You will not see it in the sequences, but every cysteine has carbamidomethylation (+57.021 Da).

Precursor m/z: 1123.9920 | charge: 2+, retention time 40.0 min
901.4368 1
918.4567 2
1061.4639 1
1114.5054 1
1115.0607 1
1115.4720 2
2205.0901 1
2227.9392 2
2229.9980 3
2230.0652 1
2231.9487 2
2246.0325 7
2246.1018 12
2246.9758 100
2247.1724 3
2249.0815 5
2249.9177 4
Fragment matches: 2246.9758: precursor | 1115.4720: precursor-NH3²⁺ | 1061.4639: y9 | 901.4368: y8
Call: WNFAHESWQCPASENDLR, toss-up, 60% / something else, toss-up, 40%
Precursor neutral mass: 2245.969 Da

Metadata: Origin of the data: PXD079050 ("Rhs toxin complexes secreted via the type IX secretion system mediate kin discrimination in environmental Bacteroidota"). Biological source: Chryseobacterium nematophagum. Sample conditions: material: culture supernatant (secreted proteins); time: overnight culture; extract: TCA precipitation. Enzyme: trypsin. The spectra were recorded on timsTOF HT.